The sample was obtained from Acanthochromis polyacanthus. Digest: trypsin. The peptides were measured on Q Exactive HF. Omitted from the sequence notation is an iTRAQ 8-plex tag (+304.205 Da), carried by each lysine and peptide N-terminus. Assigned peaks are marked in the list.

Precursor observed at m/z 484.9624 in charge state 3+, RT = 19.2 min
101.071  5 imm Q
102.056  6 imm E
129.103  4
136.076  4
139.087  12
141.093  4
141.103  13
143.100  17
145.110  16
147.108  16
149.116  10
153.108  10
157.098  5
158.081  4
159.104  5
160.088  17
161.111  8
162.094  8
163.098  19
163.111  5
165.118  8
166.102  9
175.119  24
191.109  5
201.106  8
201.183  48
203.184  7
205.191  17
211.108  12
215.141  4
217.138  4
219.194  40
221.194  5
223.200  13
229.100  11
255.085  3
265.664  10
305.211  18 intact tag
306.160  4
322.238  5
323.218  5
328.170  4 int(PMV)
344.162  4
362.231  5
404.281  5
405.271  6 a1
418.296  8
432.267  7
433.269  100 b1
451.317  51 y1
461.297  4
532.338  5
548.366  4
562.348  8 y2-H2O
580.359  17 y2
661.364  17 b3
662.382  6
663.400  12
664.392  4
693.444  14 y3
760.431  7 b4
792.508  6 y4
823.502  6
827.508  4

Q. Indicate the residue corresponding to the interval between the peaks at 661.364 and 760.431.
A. The residue matching the gap of 99.067 is valine (V), residue mass 99.068.

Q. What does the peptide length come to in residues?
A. Residues: 7.

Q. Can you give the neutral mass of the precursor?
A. Take the m/z, subtract 1.00728, multiply what remains by 3, and you get 1451.865 Da.

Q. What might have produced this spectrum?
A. QPMVLEK (very strong)

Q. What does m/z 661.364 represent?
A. m/z 661.364 is b3: the first 3 residues (QPM), charge 1+.

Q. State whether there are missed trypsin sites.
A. Missed cleavages: none.

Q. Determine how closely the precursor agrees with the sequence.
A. That is an error of +1.5 ppm, since the calculated m/z is 484.9617.